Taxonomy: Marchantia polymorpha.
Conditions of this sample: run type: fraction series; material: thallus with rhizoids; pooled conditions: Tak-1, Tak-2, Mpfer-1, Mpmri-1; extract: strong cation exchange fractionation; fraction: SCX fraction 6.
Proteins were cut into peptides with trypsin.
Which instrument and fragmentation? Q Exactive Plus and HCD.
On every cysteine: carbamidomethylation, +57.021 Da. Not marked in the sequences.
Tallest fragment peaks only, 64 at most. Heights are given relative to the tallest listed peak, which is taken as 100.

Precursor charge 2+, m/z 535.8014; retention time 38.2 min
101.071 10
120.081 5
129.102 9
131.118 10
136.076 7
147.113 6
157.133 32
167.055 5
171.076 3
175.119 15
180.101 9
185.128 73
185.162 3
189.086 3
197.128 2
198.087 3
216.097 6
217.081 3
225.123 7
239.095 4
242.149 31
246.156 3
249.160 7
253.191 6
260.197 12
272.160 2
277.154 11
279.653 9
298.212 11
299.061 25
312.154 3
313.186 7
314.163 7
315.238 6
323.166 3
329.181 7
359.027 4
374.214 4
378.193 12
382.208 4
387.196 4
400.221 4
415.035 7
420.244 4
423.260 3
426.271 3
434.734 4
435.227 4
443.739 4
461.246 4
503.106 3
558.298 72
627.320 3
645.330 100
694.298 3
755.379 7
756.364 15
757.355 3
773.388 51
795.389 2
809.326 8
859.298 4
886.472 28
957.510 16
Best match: IALQSPSGAAR, very strong
Elemental formula: C45H79N15O15 | Calculated mass: 1069.5880 Da | Mass error: +0.2 ppm | Protein: ATP-dependent Clp protease proteolytic subunit (AXG93_855s1080, A0A176VWM5) | Organism: Marchantia polymorpha | Stretches of unproven order: G8-A9
Matched peaks: imm Q = 101.071, a2 = 157.133, y1 = 175.119, b2 = 185.128, internal-QS-H2O = 198.087, internal-QS = 216.097, internal-LQ = 242.149, y2 = 246.156, y6²⁺ = 279.653, b3 = 298.212, internal-ALQ = 313.186, y7-H2O²⁺ = 314.163, y7²⁺ = 323.166, internal-LQS = 329.181, y4 = 374.214, y8-H2O²⁺ = 378.193, y8²⁺ = 387.196, internal-ALQS = 400.221, b4 = 426.271, y9-H2O²⁺ = 434.734, y9-NH3²⁺ = 435.227, y9²⁺ = 443.739, y5 = 461.246, y6 = 558.298, y7-H2O = 627.320, y7 = 645.330, y8-H2O = 755.379, y8-NH3 = 756.364, y8 = 773.388, y9 = 886.472, y10 = 957.510